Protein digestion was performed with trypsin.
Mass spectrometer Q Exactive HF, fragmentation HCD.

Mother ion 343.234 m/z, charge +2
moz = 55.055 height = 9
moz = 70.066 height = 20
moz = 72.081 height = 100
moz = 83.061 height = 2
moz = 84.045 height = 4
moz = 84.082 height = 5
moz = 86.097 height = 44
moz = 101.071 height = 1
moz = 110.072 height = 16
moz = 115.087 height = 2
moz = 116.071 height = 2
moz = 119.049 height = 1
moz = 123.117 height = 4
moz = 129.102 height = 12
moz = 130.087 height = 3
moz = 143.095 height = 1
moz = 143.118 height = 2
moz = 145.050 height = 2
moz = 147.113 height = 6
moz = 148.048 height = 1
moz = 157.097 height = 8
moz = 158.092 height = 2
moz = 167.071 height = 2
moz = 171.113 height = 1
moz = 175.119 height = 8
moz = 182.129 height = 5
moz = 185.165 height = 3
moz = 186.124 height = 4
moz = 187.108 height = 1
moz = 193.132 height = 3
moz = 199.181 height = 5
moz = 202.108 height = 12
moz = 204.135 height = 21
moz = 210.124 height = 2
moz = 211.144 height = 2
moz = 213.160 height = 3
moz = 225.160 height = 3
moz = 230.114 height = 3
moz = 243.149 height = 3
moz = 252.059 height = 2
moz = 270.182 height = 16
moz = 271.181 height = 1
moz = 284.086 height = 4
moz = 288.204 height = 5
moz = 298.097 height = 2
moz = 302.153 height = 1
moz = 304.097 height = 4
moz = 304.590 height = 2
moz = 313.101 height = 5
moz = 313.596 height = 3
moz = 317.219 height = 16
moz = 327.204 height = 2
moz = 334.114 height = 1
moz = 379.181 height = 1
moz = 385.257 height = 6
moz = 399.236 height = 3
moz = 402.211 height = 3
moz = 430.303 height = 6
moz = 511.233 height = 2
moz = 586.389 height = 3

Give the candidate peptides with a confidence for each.
VGVIIGK (very strong, 99%)

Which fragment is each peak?
- V immonium, 72.081
- K-17 immonium, 84.082
- L/I immonium, 86.097
- a2, 129.102
- y1-17, 130.087
- int IG-28, 143.118
- y1, 147.113
- b2, 157.097
- int IG, 171.113
- int VI-28, 185.165
- y2-18, 186.124
- y2-17, 187.108
- y2, 204.135
- int VI, 213.160
- int GVI, 270.182
- y3, 317.219
- y4, 430.303
- y6, 586.389